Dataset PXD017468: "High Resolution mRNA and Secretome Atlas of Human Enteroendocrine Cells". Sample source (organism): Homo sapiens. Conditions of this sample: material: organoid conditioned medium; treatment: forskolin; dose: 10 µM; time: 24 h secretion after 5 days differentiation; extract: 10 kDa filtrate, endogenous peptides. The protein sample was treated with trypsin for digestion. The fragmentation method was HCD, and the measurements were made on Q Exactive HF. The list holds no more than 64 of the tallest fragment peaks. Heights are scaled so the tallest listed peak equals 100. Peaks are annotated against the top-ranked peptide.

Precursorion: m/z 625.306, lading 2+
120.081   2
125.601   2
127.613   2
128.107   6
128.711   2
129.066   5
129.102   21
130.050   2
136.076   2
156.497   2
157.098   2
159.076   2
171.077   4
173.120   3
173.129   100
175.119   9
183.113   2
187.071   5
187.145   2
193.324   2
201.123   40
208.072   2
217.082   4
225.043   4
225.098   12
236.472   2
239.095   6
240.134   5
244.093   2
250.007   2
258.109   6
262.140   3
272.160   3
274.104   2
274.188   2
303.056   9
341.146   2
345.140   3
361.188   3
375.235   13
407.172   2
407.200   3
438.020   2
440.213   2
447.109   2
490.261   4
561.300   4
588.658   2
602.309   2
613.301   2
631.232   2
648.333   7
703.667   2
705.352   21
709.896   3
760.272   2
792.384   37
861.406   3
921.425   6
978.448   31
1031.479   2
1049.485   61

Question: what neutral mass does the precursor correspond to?
That works out to 1248.597 Da: (m/z − 1.00728) × 2.

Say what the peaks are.
129.066 -> internal-AG; 159.076 -> internal-SA; 173.129 -> a2; 175.119 -> y1; 183.113 -> b2-H2O; 187.071 -> internal-GE; 201.123 -> b2; 217.082 -> internal-ES; 258.109 -> internal-AGE; 272.160 -> b3; 274.104 -> internal-GES; 274.188 -> y2; 345.140 -> internal-AGES; 375.235 -> y3; 440.213 -> b5-H2O; 490.261 -> y4; 561.300 -> y5; 648.333 -> y6; 705.352 -> y7; 792.384 -> y8; 921.425 -> y9; 978.448 -> y10; 1031.479 -> y11-H2O; 1049.485 -> y11

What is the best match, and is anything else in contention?
TVAGESGSADTVR
Reliability: very strong

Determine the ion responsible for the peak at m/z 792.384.
The ion y8 accounts for m/z 792.384: the last 8 residues (SGSADTVR), charge 1+.

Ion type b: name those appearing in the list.
b2 and b3.

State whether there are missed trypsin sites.
The peptide contains none.

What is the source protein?
Catalase (CAT, P04040), residues 115 to 127 (other genes whose proteins hold it: 1).